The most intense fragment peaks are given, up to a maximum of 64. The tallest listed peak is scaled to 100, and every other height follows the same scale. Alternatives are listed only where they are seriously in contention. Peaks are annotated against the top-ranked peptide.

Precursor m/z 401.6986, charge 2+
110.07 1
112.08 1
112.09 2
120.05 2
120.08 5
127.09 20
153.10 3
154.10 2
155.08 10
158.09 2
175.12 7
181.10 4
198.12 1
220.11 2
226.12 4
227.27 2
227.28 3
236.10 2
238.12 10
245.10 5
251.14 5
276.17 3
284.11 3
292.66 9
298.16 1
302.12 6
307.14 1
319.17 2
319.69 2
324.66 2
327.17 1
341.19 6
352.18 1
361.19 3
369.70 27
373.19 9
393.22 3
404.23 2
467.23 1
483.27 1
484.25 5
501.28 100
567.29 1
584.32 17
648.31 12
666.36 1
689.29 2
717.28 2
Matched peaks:
y1 +R 175.12
y2 +T 276.17
y3 +Q 404.23
y4 +P 501.28
y4(2+) 251.14
y5 +M(+15.99) 648.31
y5(2+) 324.66
y6(2+) +P 373.19
b2 +GP 155.08
b3 +M(+15.99) 302.12
y1-17 158.09
y4-18 483.27
y4-17 484.25
y5-64 584.32
y5-64(2+) 292.66
y6-64(2+) 341.19
b3-64 238.12
b3-18 284.11
a2 127.09
parent-64(2+) 369.70
internal-PQ-28 198.12
internal-PQ 226.12
internal-PM(+15.99) 245.10
internal-PQT 327.17
R-17 immonium 112.09
Rank 1: GPM(+15.99)PQTR
Confidence: 99%
Not ruled out: none
Modified residues: oxidation on M3; Error: +2.9 ppm; Intensity explained: 85%; Bonds covered: 6 of 6; Observed mass: 801.383 Da; Peptide ends: one end was not made by the enzyme; Residues whose order the peaks leave open: none

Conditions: Protein digestion was performed with trypsin. Fragmentation | HCD.